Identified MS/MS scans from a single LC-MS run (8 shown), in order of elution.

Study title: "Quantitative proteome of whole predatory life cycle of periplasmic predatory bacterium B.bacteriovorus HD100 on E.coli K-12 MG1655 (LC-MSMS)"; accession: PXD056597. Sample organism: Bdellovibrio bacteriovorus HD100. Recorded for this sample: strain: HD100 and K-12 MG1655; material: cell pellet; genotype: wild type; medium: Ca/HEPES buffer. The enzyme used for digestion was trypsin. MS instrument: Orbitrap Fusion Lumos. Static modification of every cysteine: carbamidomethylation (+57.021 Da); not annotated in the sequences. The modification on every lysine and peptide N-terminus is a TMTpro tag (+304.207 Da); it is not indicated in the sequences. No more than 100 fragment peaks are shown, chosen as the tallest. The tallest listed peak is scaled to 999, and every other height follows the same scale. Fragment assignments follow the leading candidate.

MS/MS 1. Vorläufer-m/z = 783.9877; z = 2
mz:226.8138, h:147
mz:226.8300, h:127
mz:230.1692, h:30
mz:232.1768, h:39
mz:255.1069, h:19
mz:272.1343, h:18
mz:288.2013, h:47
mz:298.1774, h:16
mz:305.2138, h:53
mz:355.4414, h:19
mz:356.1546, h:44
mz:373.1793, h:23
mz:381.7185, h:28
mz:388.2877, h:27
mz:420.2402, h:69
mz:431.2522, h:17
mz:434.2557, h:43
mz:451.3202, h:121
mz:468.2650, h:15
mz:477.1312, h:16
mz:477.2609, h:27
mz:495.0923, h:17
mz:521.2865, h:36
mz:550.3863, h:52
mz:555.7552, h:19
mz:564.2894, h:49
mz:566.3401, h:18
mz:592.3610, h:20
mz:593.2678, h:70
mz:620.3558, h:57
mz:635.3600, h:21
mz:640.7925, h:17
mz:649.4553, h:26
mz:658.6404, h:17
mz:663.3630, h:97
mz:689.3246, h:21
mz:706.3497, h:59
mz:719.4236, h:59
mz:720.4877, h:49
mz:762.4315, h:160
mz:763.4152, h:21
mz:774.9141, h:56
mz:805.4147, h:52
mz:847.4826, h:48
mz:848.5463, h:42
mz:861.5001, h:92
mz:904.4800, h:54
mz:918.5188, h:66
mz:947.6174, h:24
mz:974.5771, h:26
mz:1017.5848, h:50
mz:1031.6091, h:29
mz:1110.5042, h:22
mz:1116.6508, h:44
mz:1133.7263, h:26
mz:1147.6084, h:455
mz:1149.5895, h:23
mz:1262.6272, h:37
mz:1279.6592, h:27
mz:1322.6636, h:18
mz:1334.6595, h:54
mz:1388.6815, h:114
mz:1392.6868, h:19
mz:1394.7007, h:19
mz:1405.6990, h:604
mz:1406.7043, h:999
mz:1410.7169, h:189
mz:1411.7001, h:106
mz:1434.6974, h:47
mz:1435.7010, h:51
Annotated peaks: y1 +K = 451.3202 | y2 +V = 550.3863 | y3 +V = 649.4553 | y4 +A = 720.4877 | y5 +Q = 848.5463 | y6 +V = 947.6174 | y8 +SV = 1133.7263 | b1 +E = 434.2557 | b2 +S = 521.2865 | b3 +V = 620.3558 | b4 +V = 719.4236 | b5 +Q = 847.4826 | b6 +A = 918.5188 | b7 +V = 1017.5848 | b8 +V = 1116.6508 | a3 = 592.3610 | intact tag = 305.2138
Peptide call: ESVVQAVVK
Reliability: highly likely, 90%
Matched intensity: 16% | Bond coverage: 8 of 8 | Taxon: Bdellovibrio bacteriovorus | Stretches of unproven order: none

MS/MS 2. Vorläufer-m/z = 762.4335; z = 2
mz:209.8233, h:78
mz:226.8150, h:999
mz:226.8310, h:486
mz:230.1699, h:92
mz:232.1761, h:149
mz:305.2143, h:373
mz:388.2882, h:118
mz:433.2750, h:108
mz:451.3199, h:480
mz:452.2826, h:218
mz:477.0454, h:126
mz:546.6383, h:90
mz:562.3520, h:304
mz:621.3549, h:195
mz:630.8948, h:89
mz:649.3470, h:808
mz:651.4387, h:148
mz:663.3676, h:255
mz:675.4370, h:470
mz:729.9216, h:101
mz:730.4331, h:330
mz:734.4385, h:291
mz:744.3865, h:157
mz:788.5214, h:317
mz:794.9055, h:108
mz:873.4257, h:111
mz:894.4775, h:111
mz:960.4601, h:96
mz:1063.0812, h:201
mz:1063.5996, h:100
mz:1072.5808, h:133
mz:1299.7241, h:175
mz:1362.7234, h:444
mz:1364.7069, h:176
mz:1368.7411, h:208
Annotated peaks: y1 +K = 451.3199 | y3 +SL = 651.4387 | y6 +YEE = 1072.5808 | b1 +F = 452.2826 | b3 +YE = 744.3865 | b4 +E = 873.4257 | b5 +S = 960.4601 | intact tag = 305.2143
Peptide call: FYEESLK
Reliability: almost certain, 98%
Matched intensity: 20% | Bond coverage: 5 of 6 | Taxon: Bdellovibrio bacteriovorus | Stretches of unproven order: Y2-E3

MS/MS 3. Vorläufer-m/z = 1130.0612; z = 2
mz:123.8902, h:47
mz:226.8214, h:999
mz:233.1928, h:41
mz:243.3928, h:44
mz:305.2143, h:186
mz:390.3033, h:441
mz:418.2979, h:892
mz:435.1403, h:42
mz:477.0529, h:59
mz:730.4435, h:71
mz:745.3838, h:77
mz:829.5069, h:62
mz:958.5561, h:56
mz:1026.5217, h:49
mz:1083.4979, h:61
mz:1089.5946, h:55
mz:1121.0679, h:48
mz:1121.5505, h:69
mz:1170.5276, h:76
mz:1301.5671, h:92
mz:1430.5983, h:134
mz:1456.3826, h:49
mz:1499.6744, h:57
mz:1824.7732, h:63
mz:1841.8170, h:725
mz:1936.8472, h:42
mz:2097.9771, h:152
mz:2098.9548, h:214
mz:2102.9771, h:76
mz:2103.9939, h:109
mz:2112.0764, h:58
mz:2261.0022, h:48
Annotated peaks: y9 = 1083.4979 | y10 +S = 1170.5276 | y11 +M = 1301.5671 | y12 +E = 1430.5983 | y16 = 1841.8170 | b1 +L = 418.2979 | b4 +PSQ = 730.4435 | b5 +V = 829.5069 | b6 +E = 958.5561 | b7 +M = 1089.5946 | y16-NH3 = 1824.7732 | a1 = 390.3033 | p-H2O²⁺ = 1121.0679 | p-NH3²⁺ = 1121.5505 | intact tag = 305.2143
Peptide call: LPSQVEMSANNYNNFAR
Reliability: highly likely, 90%
Matched intensity: 58% | Bond coverage: 6 of 16 | Taxon: Bdellovibrio bacteriovorus | Stretches of unproven order: P2-Q4, A9-R17

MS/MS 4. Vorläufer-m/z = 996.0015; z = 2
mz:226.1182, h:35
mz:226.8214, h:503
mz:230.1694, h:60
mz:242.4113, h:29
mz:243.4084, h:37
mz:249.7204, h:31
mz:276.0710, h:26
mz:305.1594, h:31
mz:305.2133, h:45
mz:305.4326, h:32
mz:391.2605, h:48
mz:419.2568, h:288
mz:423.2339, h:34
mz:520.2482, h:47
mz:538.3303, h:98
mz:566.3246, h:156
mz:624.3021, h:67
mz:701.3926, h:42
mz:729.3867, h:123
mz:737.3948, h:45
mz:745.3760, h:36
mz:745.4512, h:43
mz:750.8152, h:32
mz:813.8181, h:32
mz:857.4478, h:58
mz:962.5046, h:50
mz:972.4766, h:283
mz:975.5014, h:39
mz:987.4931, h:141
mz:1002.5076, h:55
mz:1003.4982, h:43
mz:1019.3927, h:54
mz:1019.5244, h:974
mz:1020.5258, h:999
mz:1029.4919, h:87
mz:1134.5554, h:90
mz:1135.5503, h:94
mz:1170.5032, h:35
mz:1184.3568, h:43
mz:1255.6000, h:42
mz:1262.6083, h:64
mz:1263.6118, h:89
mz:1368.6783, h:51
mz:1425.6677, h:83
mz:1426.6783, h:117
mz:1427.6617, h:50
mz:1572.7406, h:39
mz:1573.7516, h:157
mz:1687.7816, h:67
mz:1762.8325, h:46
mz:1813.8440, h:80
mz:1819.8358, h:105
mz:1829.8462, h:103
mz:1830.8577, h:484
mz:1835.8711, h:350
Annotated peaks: y3 +TFR = 423.2339 | y5 +SN = 624.3021 | y6 +L = 737.3948 | y8 +PQ = 962.5046 | y9 +G = 1019.5244 | y10 +D = 1134.5554 | y11 +Q = 1262.6083 | y12 +Y = 1425.6677 | y13 +F = 1572.7406 | b1 +N = 419.2568 | b2 +F = 566.3246 | b3 +Y = 729.3867 | b4 +Q = 857.4478 | b5 +D = 972.4766 | b6 +G = 1029.4919 | y2-NH3 = 305.1594 | y4-NH3 = 520.2482 | y9-NH3 = 1002.5076 | a1 = 391.2605 | a2 = 538.3303 | a3 = 701.3926 | p-NH3²⁺ = 987.4931 | int PQ = 226.1182 | intact tag = 305.2133 | y9+i = 1020.5258 | y10+i = 1135.5503 | y11+i = 1263.6118 | y12+i = 1426.6783
Peptide call: NFYQDGPQLSNTFR
Reliability: almost certain, 99%
Matched intensity: 62% | Bond coverage: 9 of 13 | Taxon: Bdellovibrio bacteriovorus | Stretches of unproven order: P7-Q8, S10-N11, T12-R14

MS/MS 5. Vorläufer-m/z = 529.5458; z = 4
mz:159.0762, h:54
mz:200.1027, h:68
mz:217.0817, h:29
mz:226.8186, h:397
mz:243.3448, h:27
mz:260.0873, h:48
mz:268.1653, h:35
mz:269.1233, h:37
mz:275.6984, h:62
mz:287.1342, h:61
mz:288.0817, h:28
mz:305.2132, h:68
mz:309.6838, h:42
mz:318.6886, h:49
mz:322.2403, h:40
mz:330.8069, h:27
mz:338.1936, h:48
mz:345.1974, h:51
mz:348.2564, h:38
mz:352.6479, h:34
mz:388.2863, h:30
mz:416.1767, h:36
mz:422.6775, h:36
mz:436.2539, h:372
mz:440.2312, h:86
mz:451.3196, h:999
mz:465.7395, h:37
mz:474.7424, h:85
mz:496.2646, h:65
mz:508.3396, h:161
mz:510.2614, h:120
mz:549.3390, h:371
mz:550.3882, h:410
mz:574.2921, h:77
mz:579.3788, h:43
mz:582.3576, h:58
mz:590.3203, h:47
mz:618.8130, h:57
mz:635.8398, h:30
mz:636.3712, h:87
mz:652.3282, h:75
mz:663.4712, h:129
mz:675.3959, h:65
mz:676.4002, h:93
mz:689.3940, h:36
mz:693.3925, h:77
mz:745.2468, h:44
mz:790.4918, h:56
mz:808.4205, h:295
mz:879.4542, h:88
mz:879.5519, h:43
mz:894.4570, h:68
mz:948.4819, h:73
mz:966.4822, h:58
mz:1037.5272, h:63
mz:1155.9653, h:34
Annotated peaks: y1 +K = 451.3196 | y2 +V = 550.3882 | y2²⁺ = 275.6984 | y3 +L = 663.4712 | y5 +SE = 879.5519 | b1 +M = 436.2539 | b2 +L = 549.3390 | b3 +S = 636.3712 | b4 +G = 693.3925 | b5 +D = 808.4205 | b6 +A = 879.4542 | b7 +S = 966.4822 | b8 +A = 1037.5272 | b7-H2O = 948.4819 | int AS = 159.0762 | int AQ = 200.1027 | int SE = 217.0817 | int SGD = 260.0873 | int SAQ-H2O = 269.1233 | int SAQ = 287.1342 | int QASE = 416.1767 | intact tag = 305.2132
Peptide call: MLSGDASAQASELVK
Reliability: almost certain, 99%
Matched intensity: 61% | Bond coverage: 12 of 14 | Taxon: Bdellovibrio bacteriovorus | Stretches of unproven order: Q9-A10, S11-E12

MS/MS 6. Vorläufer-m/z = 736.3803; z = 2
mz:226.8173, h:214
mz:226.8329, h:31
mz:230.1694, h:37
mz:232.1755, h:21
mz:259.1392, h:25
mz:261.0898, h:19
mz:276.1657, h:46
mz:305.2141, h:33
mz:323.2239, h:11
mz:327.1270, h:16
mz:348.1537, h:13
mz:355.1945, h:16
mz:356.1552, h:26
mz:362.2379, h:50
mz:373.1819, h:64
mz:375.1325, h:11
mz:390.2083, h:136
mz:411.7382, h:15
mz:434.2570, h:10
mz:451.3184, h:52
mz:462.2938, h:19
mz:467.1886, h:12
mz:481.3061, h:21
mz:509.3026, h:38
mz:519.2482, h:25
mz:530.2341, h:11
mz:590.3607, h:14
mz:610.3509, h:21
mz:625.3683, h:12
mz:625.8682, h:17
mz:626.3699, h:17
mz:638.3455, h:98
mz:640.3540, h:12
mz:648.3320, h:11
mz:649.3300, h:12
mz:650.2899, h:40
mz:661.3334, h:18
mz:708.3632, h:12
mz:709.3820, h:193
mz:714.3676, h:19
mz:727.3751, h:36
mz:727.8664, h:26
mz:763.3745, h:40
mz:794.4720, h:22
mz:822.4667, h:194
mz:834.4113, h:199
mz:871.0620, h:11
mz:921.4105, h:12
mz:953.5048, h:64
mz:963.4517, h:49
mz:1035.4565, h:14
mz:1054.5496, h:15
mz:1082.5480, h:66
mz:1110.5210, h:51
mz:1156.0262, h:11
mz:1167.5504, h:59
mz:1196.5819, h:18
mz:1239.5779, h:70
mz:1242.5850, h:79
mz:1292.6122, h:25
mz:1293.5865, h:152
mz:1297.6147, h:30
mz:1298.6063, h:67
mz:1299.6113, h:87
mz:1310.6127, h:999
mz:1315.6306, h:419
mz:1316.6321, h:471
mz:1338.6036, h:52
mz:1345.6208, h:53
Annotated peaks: y2 +TR = 276.1657 | y3 +N = 390.2083 | y4 +E = 519.2482 | y5 +M = 650.2899 | y6 +L = 763.3745 | y7 +A = 834.4113 | y8 +E = 963.4517 | y9 +F = 1110.5210 | b1 +G = 362.2379 | b2 +F = 509.3026 | b3 +E = 638.3455 | b4 +A = 709.3820 | b5 +L = 822.4667 | b6 +M = 953.5048 | b7 +E = 1082.5480 | b8 +N = 1196.5819 | y2-NH3 = 259.1392 | y3-NH3 = 373.1819 | a2 = 481.3061 | a3 = 610.3509 | a5 = 794.4720 | a7 = 1054.5496 | p-H2O²⁺ = 727.3751 | p-NH3²⁺ = 727.8664 | int FEA = 348.1537 | int MEN = 375.1325 | intact tag = 305.2141
Peptide call: GFEALMENTR
Reliability: almost certain, 99%
Matched intensity: 33% | Bond coverage: 8 of 9 | Taxon: Bdellovibrio bacteriovorus | Stretches of unproven order: T9-R10

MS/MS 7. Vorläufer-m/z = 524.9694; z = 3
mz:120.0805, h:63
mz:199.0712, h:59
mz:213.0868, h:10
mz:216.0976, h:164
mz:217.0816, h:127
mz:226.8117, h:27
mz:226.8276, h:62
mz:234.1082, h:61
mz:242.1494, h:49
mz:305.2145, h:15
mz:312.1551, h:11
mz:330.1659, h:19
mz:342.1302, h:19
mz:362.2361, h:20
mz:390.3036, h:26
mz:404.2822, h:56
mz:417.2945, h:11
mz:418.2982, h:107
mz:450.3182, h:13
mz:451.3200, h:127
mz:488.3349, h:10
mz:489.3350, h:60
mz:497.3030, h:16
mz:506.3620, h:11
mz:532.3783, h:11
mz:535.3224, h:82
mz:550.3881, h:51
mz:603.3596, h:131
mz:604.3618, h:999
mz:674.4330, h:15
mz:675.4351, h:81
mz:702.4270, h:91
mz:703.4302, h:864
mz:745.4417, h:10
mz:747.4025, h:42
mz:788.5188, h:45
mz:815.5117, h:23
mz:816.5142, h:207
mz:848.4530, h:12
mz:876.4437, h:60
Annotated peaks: y1 +K = 451.3200 | y2 +V = 550.3881 | b1 +V = 404.2822 | b2 +M = 535.3224 | b4 +PD = 747.4025 | b5 +E = 876.4437 | y2-H2O = 532.3783 | a5 = 848.4530 | imm(F) = 120.0805 | intact tag = 305.2145
Peptide call: VMPDEFVK
Reliability: highly likely, 90%
Matched intensity: 13% | Bond coverage: 6 of 7 | Taxon: Bdellovibrio bacteriovorus | Stretches of unproven order: P3-D4

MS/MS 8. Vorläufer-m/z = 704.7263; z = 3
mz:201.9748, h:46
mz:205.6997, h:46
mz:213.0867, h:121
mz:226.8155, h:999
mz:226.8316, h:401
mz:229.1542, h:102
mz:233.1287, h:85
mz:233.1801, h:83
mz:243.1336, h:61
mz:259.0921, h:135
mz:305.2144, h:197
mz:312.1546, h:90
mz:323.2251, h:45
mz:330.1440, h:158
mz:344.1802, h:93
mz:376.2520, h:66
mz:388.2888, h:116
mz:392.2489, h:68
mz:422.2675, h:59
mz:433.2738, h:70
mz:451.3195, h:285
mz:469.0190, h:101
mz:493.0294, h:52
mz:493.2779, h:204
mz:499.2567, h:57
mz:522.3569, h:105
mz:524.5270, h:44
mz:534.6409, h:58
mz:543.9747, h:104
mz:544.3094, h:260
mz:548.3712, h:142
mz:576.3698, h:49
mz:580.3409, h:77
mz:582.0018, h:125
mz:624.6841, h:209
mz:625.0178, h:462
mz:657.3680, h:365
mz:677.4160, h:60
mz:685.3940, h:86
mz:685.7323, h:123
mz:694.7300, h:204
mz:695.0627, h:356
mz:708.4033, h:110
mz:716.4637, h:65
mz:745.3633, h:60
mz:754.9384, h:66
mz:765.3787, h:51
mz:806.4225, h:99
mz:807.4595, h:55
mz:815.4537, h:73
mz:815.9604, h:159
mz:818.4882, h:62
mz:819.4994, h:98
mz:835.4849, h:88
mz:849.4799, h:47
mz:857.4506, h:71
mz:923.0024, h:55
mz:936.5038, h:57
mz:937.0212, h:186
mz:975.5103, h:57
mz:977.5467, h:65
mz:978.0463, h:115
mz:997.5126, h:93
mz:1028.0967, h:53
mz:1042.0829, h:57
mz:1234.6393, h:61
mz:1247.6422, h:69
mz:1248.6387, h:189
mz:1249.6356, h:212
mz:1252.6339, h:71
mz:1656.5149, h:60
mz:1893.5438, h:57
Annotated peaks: y2 +PL = 229.1542 | y3 +D = 344.1802 | b1 +A = 376.2520 | b2 +G = 433.2738 | b3 +F = 580.3409 | b4 +Q = 708.4033 | b5 +V = 807.4595 | b6-H2O = 936.5038 | intact tag = 305.2144
Peptide call: AGFQVM(ox)DAKPVDPL
Reliability: highly likely, 90%
Matched intensity: 9% | Bond coverage: 7 of 13 | Taxon: Bdellovibrio bacteriovorus | Stretches of unproven order: M6-V11, P13-L14